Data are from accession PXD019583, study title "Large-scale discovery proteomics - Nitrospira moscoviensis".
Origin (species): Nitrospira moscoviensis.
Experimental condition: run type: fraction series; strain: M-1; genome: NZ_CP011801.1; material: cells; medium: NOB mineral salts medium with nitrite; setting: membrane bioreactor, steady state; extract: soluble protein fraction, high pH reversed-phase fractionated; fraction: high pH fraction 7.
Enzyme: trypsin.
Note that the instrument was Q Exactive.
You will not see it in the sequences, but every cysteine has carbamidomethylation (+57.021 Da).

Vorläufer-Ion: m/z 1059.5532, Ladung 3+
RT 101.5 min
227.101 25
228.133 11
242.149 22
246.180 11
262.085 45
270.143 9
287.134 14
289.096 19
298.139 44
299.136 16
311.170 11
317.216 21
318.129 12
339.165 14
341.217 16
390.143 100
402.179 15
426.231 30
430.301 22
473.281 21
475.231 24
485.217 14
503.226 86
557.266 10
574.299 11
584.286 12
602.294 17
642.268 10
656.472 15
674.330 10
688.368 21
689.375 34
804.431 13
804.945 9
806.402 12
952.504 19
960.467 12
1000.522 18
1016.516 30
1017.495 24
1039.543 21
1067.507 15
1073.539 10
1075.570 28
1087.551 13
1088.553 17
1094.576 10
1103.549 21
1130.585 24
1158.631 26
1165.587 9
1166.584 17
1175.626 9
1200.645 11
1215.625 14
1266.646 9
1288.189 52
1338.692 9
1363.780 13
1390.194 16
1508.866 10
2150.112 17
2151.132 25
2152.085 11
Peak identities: 246.18 = y2 | 317.22 = y3 | 430.30 = y4 | 656.47 = y6 | 1508.87 = y13 | 2150.11 = y19 | 1075.57 = y19^2+ | 1288.19 = y23^2+ | 262.09 = b2 | 390.14 = b3 | 503.23 = b4 | 602.29 = b5 | 485.22 = b4-H2O | 584.29 = b5-H2O | 475.23 = a4 | 574.30 = a5 | 270.14 = int. PAT | 298.14 = int. PEA | 341.22 = int. QLV | 402.18 = int. CQL | 426.23 = int. PEAK | 642.27 = int. PATEQD | 2151.13 = y19 isotope
Leading candidate: TCQLVPEAKPATEQDYGKEFLDLILAVK
Match probability: 0.90
Mods: only the fixed ones
Elemental formula: C143H230N34O45S
Taxon: Nitrospira moscoviensis
Neutral mass: 3175.638 Da
Stretches of unproven order: T1-C2, P6-K9, P10-D15, Y16-D22, V27-K28